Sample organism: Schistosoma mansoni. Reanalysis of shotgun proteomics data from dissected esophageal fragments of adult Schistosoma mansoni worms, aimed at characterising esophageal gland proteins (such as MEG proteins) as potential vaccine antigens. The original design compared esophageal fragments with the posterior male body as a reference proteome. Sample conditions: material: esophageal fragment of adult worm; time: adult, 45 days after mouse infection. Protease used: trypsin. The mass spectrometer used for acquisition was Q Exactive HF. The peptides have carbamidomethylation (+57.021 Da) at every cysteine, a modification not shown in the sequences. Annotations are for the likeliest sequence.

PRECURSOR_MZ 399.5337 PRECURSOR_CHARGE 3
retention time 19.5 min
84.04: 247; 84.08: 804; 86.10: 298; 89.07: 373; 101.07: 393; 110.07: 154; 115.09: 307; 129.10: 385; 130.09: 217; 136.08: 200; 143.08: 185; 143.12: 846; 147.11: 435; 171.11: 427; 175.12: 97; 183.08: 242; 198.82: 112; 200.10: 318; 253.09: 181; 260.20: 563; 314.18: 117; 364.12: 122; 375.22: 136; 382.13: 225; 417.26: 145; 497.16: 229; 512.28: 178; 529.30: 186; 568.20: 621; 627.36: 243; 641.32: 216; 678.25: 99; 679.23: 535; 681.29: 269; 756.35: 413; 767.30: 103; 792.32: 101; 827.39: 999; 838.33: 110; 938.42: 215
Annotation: 147.11 is y1 +K, 260.20 is y2 +I, 375.22 is y3 +D, 512.28 is y4 +H, 641.32 is y5 +E, 756.35 is y6 +D, 827.39 is y7 +A, 171.11 is b2 +VA, 129.10 is y1-H2O, 130.09 is y1-NH3, 938.42 is y8-NH3, 143.12 is a2, 115.09 is internal AA-CO, 143.08 is internal AA, 200.10 is internal AQ, 253.09 is internal HD, 364.12 is internal DEH-H2O, 382.13 is internal DEH, 497.16 is internal DEHD, 84.04 is imm E-H2O, 84.08 is imm K-NH3, 86.10 is imm L/I, 101.07 is imm Q, 110.07 is imm H
Possible identities:
1) VAAQADEHDIK (99%)
Precursor mass error: -3.4 ppm; Matched intensity: 70%; Backbone bonds with an ion: 8 of 10; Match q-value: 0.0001; Neutral mass: 1195.579 Da